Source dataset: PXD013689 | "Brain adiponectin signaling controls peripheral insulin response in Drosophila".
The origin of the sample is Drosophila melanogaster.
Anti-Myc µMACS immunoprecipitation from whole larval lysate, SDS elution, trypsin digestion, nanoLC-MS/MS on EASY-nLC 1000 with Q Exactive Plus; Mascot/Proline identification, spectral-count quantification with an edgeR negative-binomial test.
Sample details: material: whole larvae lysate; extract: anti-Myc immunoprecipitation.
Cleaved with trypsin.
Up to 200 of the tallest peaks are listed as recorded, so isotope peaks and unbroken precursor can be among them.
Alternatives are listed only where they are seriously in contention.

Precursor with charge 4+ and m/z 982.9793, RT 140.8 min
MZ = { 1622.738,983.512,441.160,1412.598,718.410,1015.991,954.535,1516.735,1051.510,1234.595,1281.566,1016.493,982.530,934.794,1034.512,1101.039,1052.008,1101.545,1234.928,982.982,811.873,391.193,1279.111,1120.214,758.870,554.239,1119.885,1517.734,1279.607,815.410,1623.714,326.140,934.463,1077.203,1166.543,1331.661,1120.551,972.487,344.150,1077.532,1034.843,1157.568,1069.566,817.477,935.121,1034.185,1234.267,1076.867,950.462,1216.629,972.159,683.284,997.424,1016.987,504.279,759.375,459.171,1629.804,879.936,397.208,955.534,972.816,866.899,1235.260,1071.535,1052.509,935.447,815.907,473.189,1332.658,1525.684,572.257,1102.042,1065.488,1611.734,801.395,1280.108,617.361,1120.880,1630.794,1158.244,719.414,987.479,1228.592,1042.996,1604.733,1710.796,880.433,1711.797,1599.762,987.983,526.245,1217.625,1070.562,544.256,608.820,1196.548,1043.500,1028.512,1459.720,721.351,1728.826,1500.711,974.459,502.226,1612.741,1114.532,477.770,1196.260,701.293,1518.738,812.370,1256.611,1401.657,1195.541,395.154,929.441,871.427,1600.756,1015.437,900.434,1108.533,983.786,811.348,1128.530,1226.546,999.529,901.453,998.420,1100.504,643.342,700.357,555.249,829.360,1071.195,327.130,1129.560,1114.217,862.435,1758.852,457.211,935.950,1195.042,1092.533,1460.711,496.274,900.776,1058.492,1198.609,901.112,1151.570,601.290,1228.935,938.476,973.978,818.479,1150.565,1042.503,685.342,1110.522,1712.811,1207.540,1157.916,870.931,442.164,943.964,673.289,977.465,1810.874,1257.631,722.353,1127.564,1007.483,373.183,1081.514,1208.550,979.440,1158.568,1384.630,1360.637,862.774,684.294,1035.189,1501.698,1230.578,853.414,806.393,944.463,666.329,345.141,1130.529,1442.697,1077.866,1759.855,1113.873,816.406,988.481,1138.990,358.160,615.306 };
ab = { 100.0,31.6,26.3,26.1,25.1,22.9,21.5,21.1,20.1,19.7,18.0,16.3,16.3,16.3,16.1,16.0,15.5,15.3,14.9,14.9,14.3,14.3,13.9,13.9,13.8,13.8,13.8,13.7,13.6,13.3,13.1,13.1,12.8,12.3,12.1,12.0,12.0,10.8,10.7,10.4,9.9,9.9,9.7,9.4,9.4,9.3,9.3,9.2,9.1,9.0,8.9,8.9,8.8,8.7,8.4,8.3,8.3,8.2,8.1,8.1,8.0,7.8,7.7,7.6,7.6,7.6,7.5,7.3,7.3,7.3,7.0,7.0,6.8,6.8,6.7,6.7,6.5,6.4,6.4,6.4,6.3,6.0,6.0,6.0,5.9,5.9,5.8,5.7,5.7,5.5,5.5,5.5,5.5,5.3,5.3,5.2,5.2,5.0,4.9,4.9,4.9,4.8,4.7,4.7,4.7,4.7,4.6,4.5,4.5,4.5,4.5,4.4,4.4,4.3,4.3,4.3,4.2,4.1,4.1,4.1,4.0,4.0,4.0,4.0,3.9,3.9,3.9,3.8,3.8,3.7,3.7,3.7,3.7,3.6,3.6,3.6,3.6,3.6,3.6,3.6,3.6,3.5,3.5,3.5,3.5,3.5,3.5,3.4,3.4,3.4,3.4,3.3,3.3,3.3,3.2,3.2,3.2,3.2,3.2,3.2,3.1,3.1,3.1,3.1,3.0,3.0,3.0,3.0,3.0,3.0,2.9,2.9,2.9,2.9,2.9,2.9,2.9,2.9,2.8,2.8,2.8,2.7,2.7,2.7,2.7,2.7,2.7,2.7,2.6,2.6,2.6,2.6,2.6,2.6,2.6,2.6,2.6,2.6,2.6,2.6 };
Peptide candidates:
  EVDDLEQWITDREVVAGSQELGQDFDHVTLLSER 0.99
Molecular formula: C169H262N46O62
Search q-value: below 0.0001
Order not fixed by the main ion series: E1-V2, T10-D11, S32-R34
Fragment annotation:
mz,ion
326.14,b3-H2O
327.13,SQE-H2O internal
344.15,b3
345.14,SQE internal
358.16,DLE internal
373.18,y3-H2O
391.19,y3
441.16,b4-H2O
442.16,b4-H2O iso1
459.17,b4
473.19,DDLE internal
477.77,y8 2+
502.23,TDRE internal
504.28,y4
554.24,b5-H2O
572.26,b5
608.82,y10 2+
617.36,y5
666.33,y11 2+
683.28,b6-H2O
684.29,b6-H2O iso1
701.29,b6
718.41,y6
719.41,y6 iso1
721.35,y12-H2O 2+
758.87,y13 2+
759.38,y13 2+ iso1
811.35,b7-H2O
815.41,y14 2+
815.91,y14 2+ iso1
816.41,y14 2+ iso2
817.48,y7
818.48,y7 iso1
829.36,b7
862.44,y23 3+
862.77,y23 3+ iso1
870.93,y15-H2O 2+
871.43,y15-NH3 2+
879.94,y15 2+
880.43,y15 2+ iso1
934.46,y25 3+
934.79,y25 3+ iso1
935.12,y25 3+ iso2
943.96,y16 2+
944.46,y16 2+ iso1
954.54,y8
955.53,y8 iso1
972.16,y26 3+
972.49,y26 3+ iso1
972.82,y26 3+ iso2
982.98,precursor 4+
987.48,y17 2+
987.98,y17 2+ iso1
988.48,y17 2+ iso2
997.42,b8-H2O
998.42,b8-H2O iso1
1007.48,y18-NH3 2+
1015.44,b8
1015.99,y18 2+
1016.49,y18 2+ iso1
1016.99,y18 2+ iso2
1034.19,y27 3+
1034.51,y27 3+ iso1
1034.84,y27 3+ iso2
1042.50,y19-H2O 2+
1043.00,y19-NH3 2+
1043.50,y19-NH3 2+ iso1
1051.51,y19 2+
1052.01,y19 2+ iso1
1052.51,y19 2+ iso2
1069.57,y9
1070.56,y9 iso1
1076.87,y28 3+
1077.20,y28 3+ iso1
1077.53,y28 3+ iso2
1077.87,y28 3+ iso3
1092.53,y20-NH3 2+
1101.04,y20 2+
1101.55,y20 2+ iso1
1102.04,y20 2+ iso2
1110.52,b9-H2O
1119.89,y29 3+
1120.21,y29 3+ iso1
1120.55,y29 3+ iso2
1120.88,y29 3+ iso3
1128.53,b9
1150.57,y21 2+
1157.57,y30 3+
1198.61,y10-H2O
1216.63,y10
1217.63,y10 iso1
1234.27,y32 3+
1234.60,y32 3+ iso1
1234.93,y32 3+ iso2
1235.26,y32 3+ iso3
1331.66,y11
1332.66,y11 iso1
1442.70,y12-NH3
1459.72,y12
1460.71,y12 iso1
1500.71,b12
1516.74,y13
1517.73,y13 iso1
1518.74,y13 iso2
1611.73,b13-H2O
1612.74,b13-H2O iso1
1629.80,y14
1630.79,y14 iso1
1710.80,b14-H2O
1711.80,b14-H2O iso1
1712.81,b14-H2O iso2
1728.83,b14
1758.85,y15
1759.86,y15 iso1
1810.87,b15-NH3